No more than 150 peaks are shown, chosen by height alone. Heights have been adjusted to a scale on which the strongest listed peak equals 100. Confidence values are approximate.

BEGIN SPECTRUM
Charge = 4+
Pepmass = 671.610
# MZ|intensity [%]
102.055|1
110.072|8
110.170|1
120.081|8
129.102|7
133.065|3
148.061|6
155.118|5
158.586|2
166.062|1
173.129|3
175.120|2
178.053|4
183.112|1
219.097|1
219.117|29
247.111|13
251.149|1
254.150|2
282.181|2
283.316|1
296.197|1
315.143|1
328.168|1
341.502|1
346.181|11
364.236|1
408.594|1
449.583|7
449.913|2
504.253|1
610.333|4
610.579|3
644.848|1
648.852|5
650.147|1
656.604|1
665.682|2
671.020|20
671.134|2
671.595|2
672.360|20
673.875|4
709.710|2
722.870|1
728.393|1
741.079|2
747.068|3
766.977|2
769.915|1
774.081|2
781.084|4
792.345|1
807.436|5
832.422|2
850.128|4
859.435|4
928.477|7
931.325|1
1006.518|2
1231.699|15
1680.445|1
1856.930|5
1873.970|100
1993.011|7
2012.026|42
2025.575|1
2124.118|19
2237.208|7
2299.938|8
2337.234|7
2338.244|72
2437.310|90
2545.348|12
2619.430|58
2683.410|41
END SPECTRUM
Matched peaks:
175.120,y1
1231.699,y11
673.875,y12(2+)
449.583,y12(3+)
832.422,y15(2+)
1873.970,y17
2124.118,y19
2237.208,y20
2338.244,y21
2437.310,y22
247.111,b2
346.181,b3
722.870,y13-17(2+)
1856.930,y17-17
928.477,y17-18(2+)
1993.011,y18-18
183.112,b2-64
282.181,b3-64
328.168,b3-18
219.117,a2
2683.410,parent
251.149,int IH
364.236,int LIH
102.055,imm E
110.072,imm H
120.081,imm F
449.913,y12(3+)+i
Match: M(+15.99)VVTLIHPIAMDDGLRFAIREGGR (prob. 0.90)
Modifications: oxidation on M1
Formula: C117H195N35O33S2
Cleavages seen: 9 of 23
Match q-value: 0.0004
Source protein: Elongation factor Tu (tufA, P0A6N3)
Residues: 359-382
Neutral mass: 2682.411 Da
Residues whose order the peaks leave open: M1-V2, I6-H7, P8-I9, A10-D12, G14-G23

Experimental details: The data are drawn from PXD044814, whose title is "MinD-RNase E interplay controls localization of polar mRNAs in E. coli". Sample origin: Escherichia coli. Sample conditions: strain: chi1488 (minicell-producing); material: minicells (cell poles); extract: anti-GFP pull-down of MS2-GFP-bound RNA, on-bead tryptic digest. Protein cleavage by trypsin. MS used: Q Exactive Plus. Charge deconvolution was applied to those fragments whose charge was readable.